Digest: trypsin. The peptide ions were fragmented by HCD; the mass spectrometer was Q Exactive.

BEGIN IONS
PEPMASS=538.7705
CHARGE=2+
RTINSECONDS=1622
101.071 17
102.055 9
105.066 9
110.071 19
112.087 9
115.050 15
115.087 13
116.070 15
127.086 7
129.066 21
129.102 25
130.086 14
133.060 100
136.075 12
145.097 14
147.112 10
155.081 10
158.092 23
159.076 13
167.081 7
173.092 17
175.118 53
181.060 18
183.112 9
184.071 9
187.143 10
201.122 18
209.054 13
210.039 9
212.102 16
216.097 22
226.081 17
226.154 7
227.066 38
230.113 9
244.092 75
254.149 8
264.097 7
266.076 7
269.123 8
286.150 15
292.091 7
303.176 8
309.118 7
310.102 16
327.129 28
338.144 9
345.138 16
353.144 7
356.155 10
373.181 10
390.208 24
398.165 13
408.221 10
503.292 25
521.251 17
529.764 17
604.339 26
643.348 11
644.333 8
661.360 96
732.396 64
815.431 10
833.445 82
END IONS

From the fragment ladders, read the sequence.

In neutral form, the 2+ precursor at m/z 538.7705 has a mass of 1075.526 Da.

Beginning at water plus a proton (19.018), read the y ions from the C-terminus:
y1 175.118: +156.100 = R
y2 303.176: +128.058 = Q
y3 390.208: +87.032 = S
y4 503.292: +113.084 = L/I
y5 604.339: +101.047 = T
y6 661.360: +57.021 = G
y7 732.396: +71.036 = A
y8 833.445: +101.049 = T
MH+ minus the last y ion: 243.09 = a gap that could be D + Q, or E + N, or G + W

The b-ion series, read from the N-terminus, with a start of 1.007 (one proton):
b2 244.092: +243.085 = a gap that could be D + Q, or E + N, or G + W
b3 345.138: +101.046 = T

Result: [243.085]TAGTLSQR, incomplete where a mass is shown. Each L may be isoleucine.

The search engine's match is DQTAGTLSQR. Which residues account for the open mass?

Gap 243.085 -> DQ (243.086)
Calculated mass 1075.526 Da; observed 1075.526 Da.

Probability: 0.99
Peak annotations:
- 175.118: y1
- 303.176: y2
- 390.208: y3
- 503.292: y4
- 604.339: y5
- 661.360: y6
- 732.396: y7
- 833.445: y8
- 244.092: b2
- 345.138: b3
- 158.092: y1-NH3
- 286.150: y2-NH3
- 373.181: y3-NH3
- 643.348: y6-H2O
- 644.333: y6-NH3
- 815.431: y8-H2O
- 408.221: y8-H2O(2+)
- 226.081: b2-H2O
- 227.066: b2-NH3
- 327.129: b3-H2O
- 398.165: b4-H2O
- 216.097: a2
- 529.764: prec-H2O(2+)
- 129.066: int AG
- 145.097: int TA-CO
- 155.081: int TA-H2O
- 159.076: int GT
- 173.092: int TA
- 183.112: int LS-H2O
- 201.122: int LS
- 212.102: int QT-H2O
- 230.113: int QT
- 101.071: imm. Q
- 112.087: imm. R-NH3